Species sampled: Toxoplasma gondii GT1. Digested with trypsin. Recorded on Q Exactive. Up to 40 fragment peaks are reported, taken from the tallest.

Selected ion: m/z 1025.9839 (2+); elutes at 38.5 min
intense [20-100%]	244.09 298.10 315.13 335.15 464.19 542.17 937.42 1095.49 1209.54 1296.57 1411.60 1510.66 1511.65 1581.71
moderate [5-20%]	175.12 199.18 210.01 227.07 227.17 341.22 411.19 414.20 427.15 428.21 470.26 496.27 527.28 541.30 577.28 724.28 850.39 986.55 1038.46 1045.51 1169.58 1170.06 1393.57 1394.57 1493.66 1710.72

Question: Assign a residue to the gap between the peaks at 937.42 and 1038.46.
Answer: The spacing of 101.04 matches threonine (T), whose residue mass is 101.05.

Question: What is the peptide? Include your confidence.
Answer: LLNEAVDSNGTSC[+57.0215]LLEC[+57.0215]R
Est. probability: 99%

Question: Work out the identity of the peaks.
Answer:
- y1, 175.12
- y2, 335.15
- y3, 464.19
- y4, 577.28
- y6, 850.39
- y7, 937.42
- y8, 1038.46
- y9, 1095.49
- y10, 1209.54
- y11, 1296.57
- y12, 1411.60
- y13, 1510.66
- y14, 1581.71
- b2, 227.17
- b3, 341.22
- b4, 470.26
- b5, 541.30
- y12-H2O, 1393.57
- y12-NH3, 1394.57
- a2, 199.18
- int. NE, 244.09
- int. NEA, 315.13
- int. NEAV, 414.20
- int. LNEA, 428.21

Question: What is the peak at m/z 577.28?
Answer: At m/z 577.28 the ion is y4, which denotes the last 4 residues (LECR), charge 1+.

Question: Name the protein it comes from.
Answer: Ubiquitin interaction motif family protein (TGGT1_223960, A0A125YXU7), residues 156 to 173.